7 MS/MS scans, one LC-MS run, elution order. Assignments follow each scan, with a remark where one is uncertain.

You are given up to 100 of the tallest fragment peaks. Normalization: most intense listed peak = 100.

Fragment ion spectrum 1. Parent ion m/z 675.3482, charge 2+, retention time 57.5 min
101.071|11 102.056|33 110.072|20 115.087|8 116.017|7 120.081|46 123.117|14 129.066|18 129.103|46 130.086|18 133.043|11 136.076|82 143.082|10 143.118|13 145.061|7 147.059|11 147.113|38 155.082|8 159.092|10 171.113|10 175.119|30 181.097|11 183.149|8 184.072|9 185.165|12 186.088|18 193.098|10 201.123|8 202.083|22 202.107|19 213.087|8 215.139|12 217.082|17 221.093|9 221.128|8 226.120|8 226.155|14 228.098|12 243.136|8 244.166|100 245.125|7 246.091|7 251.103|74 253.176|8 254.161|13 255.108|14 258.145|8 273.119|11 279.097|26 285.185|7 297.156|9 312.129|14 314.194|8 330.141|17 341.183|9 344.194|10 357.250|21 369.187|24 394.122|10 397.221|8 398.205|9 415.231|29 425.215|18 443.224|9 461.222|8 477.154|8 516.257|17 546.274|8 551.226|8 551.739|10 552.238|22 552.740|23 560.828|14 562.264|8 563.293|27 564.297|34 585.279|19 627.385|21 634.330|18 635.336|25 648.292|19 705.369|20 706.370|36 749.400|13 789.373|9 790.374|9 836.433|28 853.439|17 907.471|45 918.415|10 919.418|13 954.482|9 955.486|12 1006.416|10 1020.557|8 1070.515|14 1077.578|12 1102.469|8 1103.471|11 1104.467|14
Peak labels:
- 147.11: y1 +K
- 244.17: y2 +P
- 357.25: y3 +L
- 749.40: y6 +C[Propionamide]AF
- 836.43: y7 +S
- 907.47: y8 +A
- 1020.56: y9 +L
- 1077.58: y10 +G
- 129.07: b2 +AG
- 186.09: b3 +G
- 273.12: b4 +S
- 330.14: b5 +G
- 443.22: b6 +L
- 129.10: y1-H2O
- 130.09: y1-NH3
- 226.16: y2-H2O
- 255.11: b4-H2O
- 312.13: b5-H2O
- 425.22: b6-H2O
- 101.07: a2
- 245.13: a4
- 415.23: a6
- 184.07: int GGS-H2O
- 202.08: int GGS
- 258.15: int SGL
- 120.08: F immonium
Proposed sequence: AGGSGLASC[Propionamide]AFLPK
Est. probability: 70%
Also possible: none

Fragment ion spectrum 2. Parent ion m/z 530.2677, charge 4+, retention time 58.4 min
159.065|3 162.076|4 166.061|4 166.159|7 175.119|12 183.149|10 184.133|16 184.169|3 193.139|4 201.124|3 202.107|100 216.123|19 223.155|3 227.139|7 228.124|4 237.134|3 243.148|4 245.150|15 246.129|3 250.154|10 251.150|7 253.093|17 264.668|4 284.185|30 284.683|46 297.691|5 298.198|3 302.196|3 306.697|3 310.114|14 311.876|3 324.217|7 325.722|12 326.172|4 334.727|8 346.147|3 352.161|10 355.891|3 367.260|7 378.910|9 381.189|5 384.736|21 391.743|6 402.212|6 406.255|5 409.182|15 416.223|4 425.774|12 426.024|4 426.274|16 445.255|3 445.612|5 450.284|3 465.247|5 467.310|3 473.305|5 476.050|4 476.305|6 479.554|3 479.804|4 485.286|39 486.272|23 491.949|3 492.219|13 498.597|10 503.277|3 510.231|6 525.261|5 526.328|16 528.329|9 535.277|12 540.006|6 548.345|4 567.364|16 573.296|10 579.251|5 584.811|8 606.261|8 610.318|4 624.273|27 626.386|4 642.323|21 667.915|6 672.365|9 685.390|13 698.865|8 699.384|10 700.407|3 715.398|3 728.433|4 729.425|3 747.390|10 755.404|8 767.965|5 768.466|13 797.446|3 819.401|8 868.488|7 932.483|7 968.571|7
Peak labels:
- 175.12: y1 +R
- 573.30: y5
- 672.37: y6 +V
- 819.40: y7 +M[Oxidation]
- 932.48: y8 +L
- 535.28: y9(2+) +H
- 584.81: y10(2+) +V
- 642.32: y11(2+) +D
- 698.87: y12(2+) +I
- 747.39: y13(2+) +P
- 498.60: y13(3+)
- 253.09: b2 +DH
- 310.11: b3 +G
- 409.18: b4 +V
- 510.23: b5 +T
- 624.27: b6 +N
- 755.40: y7-CH4SO
- 868.49: y8-CH4SO
- 503.28: y9-CH4SO(2+)
- 492.22: b5-H2O
- 606.26: b6-H2O
- 352.16: b7-H2O(2+)
- 381.19: a4
- 326.17: int PID
- 465.25: int IDVH
Proposed sequence: DHGVTNPIDVHLM[Oxidation]VSPVDR picked at isotope +1
Est. probability: 99%
Also possible: none
Matched intensity: 27%
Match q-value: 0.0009
From protein: Ribulose-phosphate 3-epimerase (RPE, D8LBH8)
Protein positions: 105-123

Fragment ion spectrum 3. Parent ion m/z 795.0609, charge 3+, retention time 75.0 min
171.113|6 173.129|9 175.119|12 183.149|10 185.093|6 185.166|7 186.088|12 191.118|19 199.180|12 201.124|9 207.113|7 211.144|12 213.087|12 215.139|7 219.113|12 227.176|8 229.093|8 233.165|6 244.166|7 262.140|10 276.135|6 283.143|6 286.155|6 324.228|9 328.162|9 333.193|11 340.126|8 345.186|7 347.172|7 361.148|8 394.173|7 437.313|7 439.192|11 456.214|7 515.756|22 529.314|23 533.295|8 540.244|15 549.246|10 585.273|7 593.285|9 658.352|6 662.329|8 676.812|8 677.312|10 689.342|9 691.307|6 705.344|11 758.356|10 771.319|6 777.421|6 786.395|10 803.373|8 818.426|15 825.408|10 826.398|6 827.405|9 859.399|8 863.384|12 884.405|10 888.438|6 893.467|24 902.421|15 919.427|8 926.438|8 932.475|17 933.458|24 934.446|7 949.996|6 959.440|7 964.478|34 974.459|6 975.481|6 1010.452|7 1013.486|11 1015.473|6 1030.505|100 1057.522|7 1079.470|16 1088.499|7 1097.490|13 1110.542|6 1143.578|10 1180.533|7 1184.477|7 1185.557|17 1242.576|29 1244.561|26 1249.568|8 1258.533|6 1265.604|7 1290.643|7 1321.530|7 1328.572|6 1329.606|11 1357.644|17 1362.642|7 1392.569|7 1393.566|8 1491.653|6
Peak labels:
- 691.31: y5
- 1184.48: y9
- 1321.53: y10 +H
- 1392.57: y11 +A
- 1491.65: y12 +V
- 859.40: y14(2+) +IL
- 964.48: y16(2+) +PI
- 328.16: b4
- 456.21: b5 +Q
- 1328.57: y11-CH4SO
- 827.41: y14-CH4SO(2+)
- 932.48: y16-CH4SO(2+)
- 439.19: b5-NH3
- 1393.57: y11 isotope
Proposed sequence: VGNGQPIILVAHDFGC[Propionamide]M[Oxidation]YSFK
Est. probability: 35%
Also possible: none

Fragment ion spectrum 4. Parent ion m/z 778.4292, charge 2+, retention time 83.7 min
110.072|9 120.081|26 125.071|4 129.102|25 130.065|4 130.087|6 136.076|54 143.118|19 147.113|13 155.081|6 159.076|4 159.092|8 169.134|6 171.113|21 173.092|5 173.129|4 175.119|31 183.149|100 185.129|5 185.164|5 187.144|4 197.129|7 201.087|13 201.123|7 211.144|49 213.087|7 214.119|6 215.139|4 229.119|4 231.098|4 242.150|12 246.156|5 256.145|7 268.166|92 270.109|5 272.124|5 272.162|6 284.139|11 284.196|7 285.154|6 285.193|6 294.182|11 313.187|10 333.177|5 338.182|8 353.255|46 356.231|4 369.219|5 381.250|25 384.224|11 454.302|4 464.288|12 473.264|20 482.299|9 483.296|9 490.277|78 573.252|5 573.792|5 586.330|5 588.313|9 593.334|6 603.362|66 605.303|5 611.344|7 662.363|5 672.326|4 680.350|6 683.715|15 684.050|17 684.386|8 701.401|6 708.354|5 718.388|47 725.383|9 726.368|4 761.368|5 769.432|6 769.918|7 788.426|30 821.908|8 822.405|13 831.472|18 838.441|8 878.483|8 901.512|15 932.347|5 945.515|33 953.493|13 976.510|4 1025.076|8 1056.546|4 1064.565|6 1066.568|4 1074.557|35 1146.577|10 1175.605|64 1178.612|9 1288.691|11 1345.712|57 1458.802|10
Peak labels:
- 175.12: y1 +R
- 246.16: y2 +A
- 490.28: y4 +PF
- 603.36: y5 +I
- 718.39: y6 +D
- 831.47: y7 +I
- 945.52: y8 +N
- 473.26: y8(2+)
- 1074.56: y9 +E
- 1175.61: y10 +T
- 1288.69: y11 +L
- 1345.71: y12 +G
- 1458.80: y13 +L
- 211.14: b2 +PL
- 268.17: b3 +G
- 381.25: b4 +L
- 482.30: b5 +T
- 611.34: b6 +E
- 725.38: b7 +N
- 953.49: b9 +ID
- 1066.57: b10 +I
- 586.33: y5-NH3
- 1056.55: y9-H2O
- 464.29: b5-H2O
- 593.33: b6-H2O
- 708.35: b7-NH3
- 183.15: a2
- 353.26: a4
- 454.30: a5
- 769.92: prec-NH3(2+)
- 143.12: int LG-CO
- 171.11: int LG
- 187.14: int LT-CO
- 197.13: int LT-H2O
- 201.12: int ID-CO
- 213.09: int TE-H2O
- 215.14: int LT
- 229.12: int ID
- 231.10: int TE
- 272.16: int GLT
- 284.20: int LGL
- 120.08: F immonium
Proposed sequence: PLGLTENIDIPFAR
Est. probability: 99%
Also possible: none
Matched intensity: 66%
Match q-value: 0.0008
From protein: Light harvesting complex protein (LHCP9, D8LMR8)
Protein positions: 70-83
Termini: one end was not made by the enzyme

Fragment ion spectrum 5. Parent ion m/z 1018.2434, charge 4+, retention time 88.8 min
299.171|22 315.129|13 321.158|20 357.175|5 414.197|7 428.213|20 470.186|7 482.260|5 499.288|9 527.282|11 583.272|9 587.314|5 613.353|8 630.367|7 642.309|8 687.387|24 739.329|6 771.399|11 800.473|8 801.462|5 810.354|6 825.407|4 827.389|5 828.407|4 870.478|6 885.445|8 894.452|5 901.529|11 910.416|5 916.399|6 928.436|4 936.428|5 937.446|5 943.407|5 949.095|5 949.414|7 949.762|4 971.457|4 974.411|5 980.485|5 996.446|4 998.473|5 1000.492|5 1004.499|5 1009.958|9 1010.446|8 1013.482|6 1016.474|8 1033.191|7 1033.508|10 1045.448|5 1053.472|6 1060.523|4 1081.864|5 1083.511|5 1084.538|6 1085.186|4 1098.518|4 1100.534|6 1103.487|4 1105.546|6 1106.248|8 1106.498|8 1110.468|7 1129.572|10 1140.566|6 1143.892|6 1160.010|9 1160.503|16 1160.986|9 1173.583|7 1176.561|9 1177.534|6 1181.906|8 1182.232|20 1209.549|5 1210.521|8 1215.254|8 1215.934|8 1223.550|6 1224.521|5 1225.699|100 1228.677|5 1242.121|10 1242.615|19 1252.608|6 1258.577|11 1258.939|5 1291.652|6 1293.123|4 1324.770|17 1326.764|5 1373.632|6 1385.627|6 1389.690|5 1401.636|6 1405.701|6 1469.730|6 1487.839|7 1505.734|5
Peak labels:
- 321.16: y2 +C[Propionamide]K
- 630.37: y5 +PLV
- 687.39: y6 +G
- 800.47: y7 +I
- 901.53: y8 +T
- 1225.70: y11 +PNL
- 613.35: y11(2+)
- 1324.77: y12 +V
- 1487.84: y13 +Y
- 1173.58: y20(2+)
- 1242.12: y21(2+) +H
- 828.41: y21(3+)
- 1291.65: y22(2+) +V
- 1405.70: y24(2+) +DI
- 1469.73: y26(2+) +GA
- 1081.86: y29(3+) +M[Oxidation]SA
- 1105.55: y30(3+) +A
- 1181.91: y32(3+) +DN
- 299.17: b3 +LGQ
- 428.21: b4 +E
- 527.28: b5 +V
- 642.31: b6 +D
- 827.39: b8 +NA
- 974.41: b9 +M[Oxidation]
- 936.43: b18(2+)
- 1223.55: b23(2+)
- 949.10: b26(3+) +HYV
- 499.29: y9-NH3(2+)
- 739.33: b7-NH3
- 810.35: b8-NH3
- 315.13: int GQE
- 357.18: int QEV
- 414.20: int GQEV
- 1182.23: y32(3+) isotope
- 1242.62: y21(2+) isotope
Proposed sequence: LGQEVDNAM[Oxidation]SAGADIVHFDVMDNHYVPNLTIGPLVC[Propionamide]K
Est. probability: 75%
Also possible: none

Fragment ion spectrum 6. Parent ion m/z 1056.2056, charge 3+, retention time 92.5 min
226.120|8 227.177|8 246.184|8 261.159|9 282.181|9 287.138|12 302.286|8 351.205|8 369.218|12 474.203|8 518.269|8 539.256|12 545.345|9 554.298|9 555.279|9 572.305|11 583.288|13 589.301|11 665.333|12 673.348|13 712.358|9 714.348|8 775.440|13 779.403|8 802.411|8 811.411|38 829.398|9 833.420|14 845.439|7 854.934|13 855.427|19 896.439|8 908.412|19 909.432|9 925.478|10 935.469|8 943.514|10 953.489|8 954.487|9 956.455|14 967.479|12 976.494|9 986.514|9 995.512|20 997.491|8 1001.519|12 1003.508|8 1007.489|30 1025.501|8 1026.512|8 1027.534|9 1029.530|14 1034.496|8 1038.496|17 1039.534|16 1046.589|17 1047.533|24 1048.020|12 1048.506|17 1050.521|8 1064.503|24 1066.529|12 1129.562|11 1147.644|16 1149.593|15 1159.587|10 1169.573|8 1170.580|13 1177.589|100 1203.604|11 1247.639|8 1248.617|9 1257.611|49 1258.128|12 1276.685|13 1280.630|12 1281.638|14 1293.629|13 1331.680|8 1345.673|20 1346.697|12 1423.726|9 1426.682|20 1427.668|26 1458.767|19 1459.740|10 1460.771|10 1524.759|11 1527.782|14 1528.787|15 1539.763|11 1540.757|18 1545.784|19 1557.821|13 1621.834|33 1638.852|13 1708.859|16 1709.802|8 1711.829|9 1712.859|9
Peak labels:
- 246.18: y2 +VK
- 545.35: y4 +WL
- 775.44: y6 +TE
- 1046.59: y9 +GTI
- 1147.64: y10 +T
- 1276.69: y11 +E
- 1423.73: y12 +M[Oxidation]
- 712.36: y12(2+)
- 1524.76: y13 +T
- 1621.83: y14 +P
- 811.41: y14(2+)
- 1708.86: y15 +S
- 854.93: y15(2+)
- 995.51: y18(2+) +PAL
- 908.41: b9
- 1007.49: b10 +V
- 1064.50: b11 +G
- 1177.59: b12 +L
- 589.30: b12(2+)
- 1345.67: b14 +PA
- 673.35: b14(2+)
- 1458.77: b15 +L
- 1545.78: b16 +S
- 1460.77: y13-CH4SO
- 1557.82: y14-CH4SO
- 802.41: y14-H2O(2+)
- 986.51: y18-H2O(2+)
- 1459.74: y27-NH3(2+)
- 539.26: b6-H2O
- 1159.59: b12-H2O
- 1527.78: b16-H2O
- 1149.59: a12
- 1050.52: prec-NH3(3+)
- 282.18: int LPA
- 369.22: int PALS
- 1528.79: b16-H2O isotope
Proposed sequence: SSGLPDHDVVGLPALSPTM[Oxidation]ETGTITEWLVK
Est. probability: 99%
Also possible: none
Matched intensity: 45%
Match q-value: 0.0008
From protein: Dihydrolipoamide acetyltransferase (Partial) (Esi_0322_0031, D8LL61)
Protein positions: 57-86
Termini: one end was not made by the enzyme

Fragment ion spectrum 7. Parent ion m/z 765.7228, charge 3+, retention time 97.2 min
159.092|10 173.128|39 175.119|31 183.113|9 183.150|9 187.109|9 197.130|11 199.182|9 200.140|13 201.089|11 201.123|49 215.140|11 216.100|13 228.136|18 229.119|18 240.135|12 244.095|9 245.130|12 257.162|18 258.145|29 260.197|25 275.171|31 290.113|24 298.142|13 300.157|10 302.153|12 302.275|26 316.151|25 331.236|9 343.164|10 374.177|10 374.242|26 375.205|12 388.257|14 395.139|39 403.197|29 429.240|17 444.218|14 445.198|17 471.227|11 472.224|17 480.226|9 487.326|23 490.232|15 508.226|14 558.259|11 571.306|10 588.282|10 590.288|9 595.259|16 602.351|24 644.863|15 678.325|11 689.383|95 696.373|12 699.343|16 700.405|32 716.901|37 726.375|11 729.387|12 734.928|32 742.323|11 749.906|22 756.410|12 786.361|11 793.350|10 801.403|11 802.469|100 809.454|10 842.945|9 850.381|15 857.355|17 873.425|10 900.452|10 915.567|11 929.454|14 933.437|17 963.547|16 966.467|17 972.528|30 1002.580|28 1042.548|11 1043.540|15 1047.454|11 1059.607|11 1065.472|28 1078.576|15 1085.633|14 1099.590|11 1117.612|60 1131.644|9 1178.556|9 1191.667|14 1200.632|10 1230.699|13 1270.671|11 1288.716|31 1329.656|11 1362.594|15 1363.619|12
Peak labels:
- 275.17: y2 +QK
- 374.24: y3 +V
- 487.33: y4 +L
- 602.35: y5 +D
- 689.38: y6 +S
- 802.47: y7 +L
- 915.57: y8 +L
- 1002.58: y9 +S
- 1117.61: y10 +D
- 1230.70: y11 +I
- 395.14: b3 +YGC[Propionamide]
- 508.23: b4 +I
- 595.26: b5 +S
- 850.38: b8 +PSA
- 1065.47: b10 +TN
- 1178.56: b11 +I
- 257.16: y2-H2O
- 258.15: y2-NH3
- 1099.59: y10-H2O
- 749.91: y14-H2O(2+)
- 1047.45: b10-H2O
- 1362.59: b13-H2O
- 480.23: a4
- 298.14: int IDS-H2O
- 316.15: int IDS
- 343.16: int NID
- 472.22: int C[Propionamide]ISP
Proposed sequence: YGC[Propionamide]ISPSATNIDSLLSDLVQK
Est. probability: 70%
Also possible: none

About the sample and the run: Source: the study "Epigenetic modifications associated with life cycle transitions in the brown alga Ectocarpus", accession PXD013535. The sample was prepared from Ectocarpus siliculosus. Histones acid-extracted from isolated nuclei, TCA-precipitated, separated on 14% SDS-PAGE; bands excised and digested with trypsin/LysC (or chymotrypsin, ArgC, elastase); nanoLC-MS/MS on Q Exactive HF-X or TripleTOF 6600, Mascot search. The sample: strain: Ec32; material: histones from isolated nuclei; extract: acid-extracted histones, SDS-PAGE gel band, protease digest. Proteolysis: trypsin. The fragmentation method was HCD, and the measurements were made on Q Exactive HF-X.